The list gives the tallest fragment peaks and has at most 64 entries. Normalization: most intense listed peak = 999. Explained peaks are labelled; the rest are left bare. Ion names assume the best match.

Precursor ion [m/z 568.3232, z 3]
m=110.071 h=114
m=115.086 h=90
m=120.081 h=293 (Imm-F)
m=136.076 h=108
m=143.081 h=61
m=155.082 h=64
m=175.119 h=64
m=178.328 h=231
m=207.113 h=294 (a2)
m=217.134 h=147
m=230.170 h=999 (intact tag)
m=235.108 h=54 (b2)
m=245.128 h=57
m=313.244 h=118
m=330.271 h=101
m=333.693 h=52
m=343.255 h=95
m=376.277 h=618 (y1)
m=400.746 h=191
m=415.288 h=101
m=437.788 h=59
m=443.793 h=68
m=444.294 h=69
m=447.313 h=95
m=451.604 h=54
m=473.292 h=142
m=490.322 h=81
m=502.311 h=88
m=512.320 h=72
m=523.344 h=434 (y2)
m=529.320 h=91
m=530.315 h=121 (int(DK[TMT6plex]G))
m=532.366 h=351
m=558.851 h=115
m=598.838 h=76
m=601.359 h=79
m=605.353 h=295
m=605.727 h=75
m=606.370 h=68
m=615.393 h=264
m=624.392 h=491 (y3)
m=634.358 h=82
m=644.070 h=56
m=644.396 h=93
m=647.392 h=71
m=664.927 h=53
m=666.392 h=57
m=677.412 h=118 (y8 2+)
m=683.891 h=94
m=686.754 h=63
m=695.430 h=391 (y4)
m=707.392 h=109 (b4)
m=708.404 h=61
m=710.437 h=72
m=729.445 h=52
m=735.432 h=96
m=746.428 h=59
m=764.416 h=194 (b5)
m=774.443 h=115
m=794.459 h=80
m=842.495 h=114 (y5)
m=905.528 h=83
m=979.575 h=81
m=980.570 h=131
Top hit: SFDK[TMT6plex]GPFATFK[TMT6plex]
Reliability: 99%
Mods: a TMT 6/10/11-plex tag on K4 and a TMT 6/10/11-plex tag on K11; Theoretical neutral mass: 1701.9496 Da; Mass error: -1.1 ppm; Matched intensity: 45%; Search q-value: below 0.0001; Precursor neutral mass: 1701.948 Da; Order taken from the database: S1-F2

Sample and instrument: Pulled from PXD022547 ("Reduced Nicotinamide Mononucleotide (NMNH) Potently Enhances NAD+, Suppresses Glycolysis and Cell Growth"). The material is from Homo sapiens. The sample: material: cultured cells. Enzyme used for proteolysis: trypsin. For these measurements the instrument was Orbitrap Fusion Lumos and fragmentation was done by HCD.